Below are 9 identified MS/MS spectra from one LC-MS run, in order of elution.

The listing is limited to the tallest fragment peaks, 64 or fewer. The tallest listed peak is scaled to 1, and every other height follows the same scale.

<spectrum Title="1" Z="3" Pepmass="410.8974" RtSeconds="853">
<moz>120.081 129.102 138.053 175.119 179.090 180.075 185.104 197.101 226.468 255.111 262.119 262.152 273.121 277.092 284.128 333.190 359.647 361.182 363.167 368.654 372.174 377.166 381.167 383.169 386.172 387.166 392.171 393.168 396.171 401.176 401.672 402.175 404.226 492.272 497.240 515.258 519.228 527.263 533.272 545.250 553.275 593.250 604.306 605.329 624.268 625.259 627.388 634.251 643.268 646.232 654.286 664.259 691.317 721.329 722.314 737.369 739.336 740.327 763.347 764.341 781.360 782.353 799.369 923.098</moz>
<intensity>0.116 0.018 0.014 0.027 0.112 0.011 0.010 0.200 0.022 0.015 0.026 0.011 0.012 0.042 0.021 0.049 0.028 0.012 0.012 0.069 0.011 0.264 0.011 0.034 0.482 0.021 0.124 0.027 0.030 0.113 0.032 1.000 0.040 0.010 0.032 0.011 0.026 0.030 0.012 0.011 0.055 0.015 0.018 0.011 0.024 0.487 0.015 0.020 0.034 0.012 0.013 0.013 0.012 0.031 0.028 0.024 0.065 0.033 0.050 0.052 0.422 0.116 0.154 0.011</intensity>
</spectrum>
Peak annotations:
175.119: y1 +R
262.152: y2 +S
333.190: y3 +A
404.226: y4 +A
533.272: y5 +E
604.306: y6 +A
627.388: b6
515.258: y5-H2O
Rank 1: KLQGSLAEAASR
Estimated confidence: probable
Lower-ranked matches: none close
Mods: none; Theoretical neutral mass: 1229.6728 Da; Precursor neutral mass: 1229.670 Da

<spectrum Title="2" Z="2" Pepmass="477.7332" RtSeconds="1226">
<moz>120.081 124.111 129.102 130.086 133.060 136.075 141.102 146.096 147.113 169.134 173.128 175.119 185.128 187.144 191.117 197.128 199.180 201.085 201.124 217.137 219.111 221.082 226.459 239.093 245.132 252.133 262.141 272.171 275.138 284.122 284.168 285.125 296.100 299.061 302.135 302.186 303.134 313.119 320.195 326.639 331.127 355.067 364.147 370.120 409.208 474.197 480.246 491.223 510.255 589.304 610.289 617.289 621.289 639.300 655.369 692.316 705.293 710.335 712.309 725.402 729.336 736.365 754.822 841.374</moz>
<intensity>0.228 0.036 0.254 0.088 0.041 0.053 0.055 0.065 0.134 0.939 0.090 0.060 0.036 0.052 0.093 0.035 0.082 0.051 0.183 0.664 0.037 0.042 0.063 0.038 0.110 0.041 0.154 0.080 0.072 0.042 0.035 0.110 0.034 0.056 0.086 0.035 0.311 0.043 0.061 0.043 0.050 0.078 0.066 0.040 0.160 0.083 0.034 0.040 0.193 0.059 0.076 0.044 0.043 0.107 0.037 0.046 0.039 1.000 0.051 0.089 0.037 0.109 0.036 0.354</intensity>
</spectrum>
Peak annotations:
147.113: y1 +K
262.141: y2 +D
409.208: y3 +F
510.255: y4 +T
639.300: y5 +E
710.335: y6 +A
841.374: y7 +M
245.132: b2 +LM
129.102: y1-H2O
130.086: y1-NH3
621.289: y5-H2O
217.137: a2
201.085: internal-AE
284.122: internal-AET-H2O
302.135: internal-AET
120.081: imm(F)
Rank 1: LMAETFDK
Estimated confidence: secure
Lower-ranked matches: none close
Mods: none; Theoretical neutral mass: 953.4528 Da; Precursor neutral mass: 953.452 Da

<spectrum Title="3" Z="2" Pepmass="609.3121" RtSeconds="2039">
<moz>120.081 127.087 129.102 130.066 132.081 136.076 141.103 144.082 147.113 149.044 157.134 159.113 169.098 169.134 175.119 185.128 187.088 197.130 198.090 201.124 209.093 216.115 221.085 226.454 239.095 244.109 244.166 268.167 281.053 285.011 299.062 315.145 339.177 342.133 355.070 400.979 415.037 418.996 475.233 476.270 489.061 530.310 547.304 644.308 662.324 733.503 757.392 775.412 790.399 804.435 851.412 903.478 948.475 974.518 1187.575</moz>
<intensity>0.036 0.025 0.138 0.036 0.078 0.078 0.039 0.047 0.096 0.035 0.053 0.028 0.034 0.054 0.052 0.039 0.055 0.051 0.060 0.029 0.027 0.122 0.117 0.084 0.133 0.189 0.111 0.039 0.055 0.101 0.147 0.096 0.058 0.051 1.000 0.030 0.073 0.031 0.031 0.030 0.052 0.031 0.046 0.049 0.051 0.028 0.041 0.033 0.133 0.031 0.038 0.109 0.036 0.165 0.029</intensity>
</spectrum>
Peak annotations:
147.113: y1 +K
476.270: y4 +SLE
547.304: y5 +A
790.399: y7 +NE
903.478: y8 +L
974.518: y9 +A
244.109: b2 +GW
315.145: b3 +A
129.102: y1-H2O
216.115: a2
Rank 1: GWALNEASLEK
Estimated confidence: secure
Lower-ranked matches: none close
Mods: none; Theoretical neutral mass: 1216.6088 Da; Precursor neutral mass: 1216.610 Da

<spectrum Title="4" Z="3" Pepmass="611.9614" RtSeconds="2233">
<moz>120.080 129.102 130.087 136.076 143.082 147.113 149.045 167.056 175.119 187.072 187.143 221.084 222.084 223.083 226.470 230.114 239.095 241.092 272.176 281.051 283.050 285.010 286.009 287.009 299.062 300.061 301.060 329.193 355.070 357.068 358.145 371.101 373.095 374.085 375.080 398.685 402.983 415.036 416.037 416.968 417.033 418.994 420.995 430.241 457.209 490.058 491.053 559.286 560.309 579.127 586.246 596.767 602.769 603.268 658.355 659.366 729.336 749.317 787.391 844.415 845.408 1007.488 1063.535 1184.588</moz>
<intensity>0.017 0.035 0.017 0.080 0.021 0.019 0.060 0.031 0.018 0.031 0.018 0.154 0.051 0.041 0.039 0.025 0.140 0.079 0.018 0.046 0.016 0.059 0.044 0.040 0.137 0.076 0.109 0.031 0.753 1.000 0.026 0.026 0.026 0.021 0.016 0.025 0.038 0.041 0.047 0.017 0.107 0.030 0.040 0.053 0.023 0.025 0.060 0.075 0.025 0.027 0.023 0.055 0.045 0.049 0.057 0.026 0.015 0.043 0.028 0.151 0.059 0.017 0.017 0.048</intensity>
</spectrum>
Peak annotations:
175.119: y1 +R
329.193: y3 +GP
430.241: y4 +T
559.286: y5 +E
658.355: y6 +V
787.391: y7 +E
844.415: y8 +G
143.082: b2 +AA
136.076: imm(Y)
Rank 1: AAPMEVEYVGEVETGPR
Estimated confidence: probable
Lower-ranked matches: none close
Mods: none; Theoretical neutral mass: 1832.8615 Da; Precursor neutral mass: 1832.862 Da

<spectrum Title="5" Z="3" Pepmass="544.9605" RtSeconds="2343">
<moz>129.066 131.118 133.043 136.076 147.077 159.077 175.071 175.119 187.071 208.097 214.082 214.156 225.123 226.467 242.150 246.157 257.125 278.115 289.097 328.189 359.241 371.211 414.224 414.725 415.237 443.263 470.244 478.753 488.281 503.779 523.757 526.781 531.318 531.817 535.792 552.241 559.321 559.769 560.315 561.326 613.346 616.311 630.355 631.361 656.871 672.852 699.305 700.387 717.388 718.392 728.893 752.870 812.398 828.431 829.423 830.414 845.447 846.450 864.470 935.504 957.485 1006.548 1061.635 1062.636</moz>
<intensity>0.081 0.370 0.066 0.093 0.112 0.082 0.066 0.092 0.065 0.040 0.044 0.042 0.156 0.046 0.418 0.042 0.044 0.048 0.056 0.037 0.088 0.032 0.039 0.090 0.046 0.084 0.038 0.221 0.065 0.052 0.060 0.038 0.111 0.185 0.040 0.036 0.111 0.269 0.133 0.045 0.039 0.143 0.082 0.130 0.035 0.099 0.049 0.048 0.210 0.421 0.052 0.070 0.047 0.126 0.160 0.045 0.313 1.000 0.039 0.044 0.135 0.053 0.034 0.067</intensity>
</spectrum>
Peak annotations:
443.263: y4
864.470: y8
935.504: y9 +A
1006.548: y10 +A
503.779: y10++
560.315: y11++ +L
187.071: b2 +DA
159.077: a2
Rank 1: DALDVLAAANVHPQAK
Estimated confidence: probable
Lower-ranked matches: none close
Mods: none; Theoretical neutral mass: 1631.8631 Da; Precursor neutral mass: 1631.860 Da

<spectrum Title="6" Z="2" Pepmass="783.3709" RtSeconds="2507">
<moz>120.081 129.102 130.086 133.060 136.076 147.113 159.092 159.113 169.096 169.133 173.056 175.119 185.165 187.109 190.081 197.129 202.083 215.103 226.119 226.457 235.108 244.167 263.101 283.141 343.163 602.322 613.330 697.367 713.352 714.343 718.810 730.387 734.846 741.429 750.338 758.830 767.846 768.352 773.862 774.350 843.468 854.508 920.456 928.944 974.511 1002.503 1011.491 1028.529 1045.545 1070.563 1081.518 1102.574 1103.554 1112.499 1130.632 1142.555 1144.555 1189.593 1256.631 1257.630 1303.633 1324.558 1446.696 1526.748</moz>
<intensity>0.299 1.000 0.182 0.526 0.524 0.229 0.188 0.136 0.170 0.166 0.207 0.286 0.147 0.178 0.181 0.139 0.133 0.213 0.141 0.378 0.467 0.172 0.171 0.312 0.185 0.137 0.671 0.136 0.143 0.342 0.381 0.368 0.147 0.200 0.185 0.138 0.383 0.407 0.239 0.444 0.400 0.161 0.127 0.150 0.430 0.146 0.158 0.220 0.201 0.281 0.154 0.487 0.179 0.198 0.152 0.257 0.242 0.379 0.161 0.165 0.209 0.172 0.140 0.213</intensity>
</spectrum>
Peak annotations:
175.119: y1 +R
602.322: y5
730.387: y6 +Q
843.468: y7 +I
974.511: y8 +M
1045.545: y9 +A
1102.574: y10 +G
1189.593: y11 +S
1303.633: y12 +N
263.101: b2 +DF
713.352: y6-NH3
1028.529: y9-NH3
235.108: a2
120.081: imm(F)
Rank 1: DFNSGAMIQNVVDR
Estimated confidence: secure
Lower-ranked matches: none close
Mods: none; Theoretical neutral mass: 1564.7304 Da; Precursor neutral mass: 1564.727 Da

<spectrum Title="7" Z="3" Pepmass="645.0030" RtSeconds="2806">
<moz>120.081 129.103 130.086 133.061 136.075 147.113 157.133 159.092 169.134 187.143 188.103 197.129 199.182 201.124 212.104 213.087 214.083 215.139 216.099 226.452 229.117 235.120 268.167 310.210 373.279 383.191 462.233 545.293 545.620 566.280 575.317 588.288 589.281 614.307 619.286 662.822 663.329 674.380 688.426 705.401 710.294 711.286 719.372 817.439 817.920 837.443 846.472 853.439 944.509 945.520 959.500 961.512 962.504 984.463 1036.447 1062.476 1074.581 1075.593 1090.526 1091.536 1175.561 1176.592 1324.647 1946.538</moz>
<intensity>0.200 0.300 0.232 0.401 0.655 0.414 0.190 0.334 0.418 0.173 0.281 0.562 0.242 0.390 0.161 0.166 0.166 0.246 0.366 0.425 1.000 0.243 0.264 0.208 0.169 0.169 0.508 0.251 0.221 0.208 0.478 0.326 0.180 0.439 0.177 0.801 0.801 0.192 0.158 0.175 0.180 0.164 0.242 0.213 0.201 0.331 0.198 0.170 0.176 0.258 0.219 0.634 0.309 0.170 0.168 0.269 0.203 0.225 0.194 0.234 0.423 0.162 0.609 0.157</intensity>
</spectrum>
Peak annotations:
147.113: y1 +K
959.500: y9
1090.526: y10 +M
614.307: y11++ +H
1324.647: y12 +P
662.822: y12++
719.372: y13++ +I
817.439: y15++ +PV
545.293: y15+++
229.117: b2 +LD
129.103: y1-H2O
130.086: y1-NH3
201.124: a2
268.167: internal-APV
383.191: internal-DAPV
159.092: imm(W)
663.329: y12++ isotope
1091.536: y10 isotope
Rank 1: LDAPVIPHMGWNVVDAAK
Estimated confidence: probable
Lower-ranked matches: none close
Mods: none; Theoretical neutral mass: 1931.9928 Da; Precursor neutral mass: 1931.987 Da

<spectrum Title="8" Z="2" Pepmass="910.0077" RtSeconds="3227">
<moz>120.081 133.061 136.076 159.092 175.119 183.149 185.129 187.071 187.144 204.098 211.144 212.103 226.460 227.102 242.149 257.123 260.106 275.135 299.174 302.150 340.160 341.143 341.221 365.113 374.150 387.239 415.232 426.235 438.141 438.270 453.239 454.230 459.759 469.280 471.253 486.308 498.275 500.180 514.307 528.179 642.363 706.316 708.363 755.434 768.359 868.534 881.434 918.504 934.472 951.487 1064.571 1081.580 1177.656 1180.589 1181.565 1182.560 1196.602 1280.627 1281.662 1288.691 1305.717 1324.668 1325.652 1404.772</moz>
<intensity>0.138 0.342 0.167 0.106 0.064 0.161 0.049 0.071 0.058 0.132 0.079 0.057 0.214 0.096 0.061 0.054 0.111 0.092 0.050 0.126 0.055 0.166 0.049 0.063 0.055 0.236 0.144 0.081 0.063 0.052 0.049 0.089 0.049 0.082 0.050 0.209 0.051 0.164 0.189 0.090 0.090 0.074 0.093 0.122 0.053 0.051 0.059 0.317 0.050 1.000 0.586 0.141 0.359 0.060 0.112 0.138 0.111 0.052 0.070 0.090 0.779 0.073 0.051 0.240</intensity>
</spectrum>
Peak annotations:
175.119: y1 +R
951.487: y9
1064.571: y10 +L
1177.656: y11 +I
1305.717: y12 +Q
1404.772: y13 +V
302.150: b3 +FGP
415.232: b4 +L
514.307: b5 +V
642.363: b6 +Q
755.434: b7 +I
868.534: b8 +L
934.472: y9-NH3
1288.691: y12-NH3
387.239: a4
486.308: a5
183.149: internal-PL-CO
211.144: internal-PL
242.149: internal-QI
341.221: internal-LVQ
438.270: internal-PLVQ
120.081: imm(F)
Rank 1: FGPLVQILPSAVTSSFR
Estimated confidence: probable
Lower-ranked matches: none close
Mods: none; Theoretical neutral mass: 1818.0040 Da; Precursor neutral mass: 1818.001 Da

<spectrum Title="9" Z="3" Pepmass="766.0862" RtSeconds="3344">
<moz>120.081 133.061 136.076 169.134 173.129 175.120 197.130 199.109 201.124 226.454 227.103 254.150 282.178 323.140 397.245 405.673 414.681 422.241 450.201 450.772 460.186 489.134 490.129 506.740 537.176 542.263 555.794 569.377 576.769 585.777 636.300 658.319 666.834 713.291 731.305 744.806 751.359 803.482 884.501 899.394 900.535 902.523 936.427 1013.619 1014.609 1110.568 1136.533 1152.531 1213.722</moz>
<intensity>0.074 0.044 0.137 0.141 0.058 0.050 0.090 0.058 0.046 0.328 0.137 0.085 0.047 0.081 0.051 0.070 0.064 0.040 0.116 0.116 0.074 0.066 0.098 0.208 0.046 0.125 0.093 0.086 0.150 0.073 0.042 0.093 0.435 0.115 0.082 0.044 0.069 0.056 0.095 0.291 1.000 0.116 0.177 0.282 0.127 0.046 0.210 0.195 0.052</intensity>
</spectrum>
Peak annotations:
175.120: y1 +R
569.377: y5
803.482: y7 +SF
900.535: y8 +P
450.772: y8++
1013.619: y9 +L
1213.722: y11 +SI
460.186: b5
731.305: b8 +PSS
899.394: b10 +PA
713.291: b8-H2O
1152.531: b13-H2O
120.081: imm(F)
Rank 1: M[Oxidation]PGGTPSSPALASILPSFPALLR
Estimated confidence: probable
Lower-ranked matches: none close
Mods: oxidation on M1; Theoretical neutral mass: 2295.2297 Da; Precursor neutral mass: 2295.237 Da

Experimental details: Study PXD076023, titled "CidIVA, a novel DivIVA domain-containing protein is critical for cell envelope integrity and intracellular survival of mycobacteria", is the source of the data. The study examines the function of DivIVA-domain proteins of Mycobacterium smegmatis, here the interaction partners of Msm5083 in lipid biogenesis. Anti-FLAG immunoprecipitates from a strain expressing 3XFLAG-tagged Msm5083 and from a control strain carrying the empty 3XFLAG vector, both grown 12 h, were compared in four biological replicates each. Recorded for this sample: organism: Mycobacterium smegmatis; material: cell lysate immunoprecipitate; treatment: anti-FLAG pull-down; time: 12 h growth. Peptides were generated by digestion with trypsin. The instrument was orbitrap, and the fragmentation method was HCD.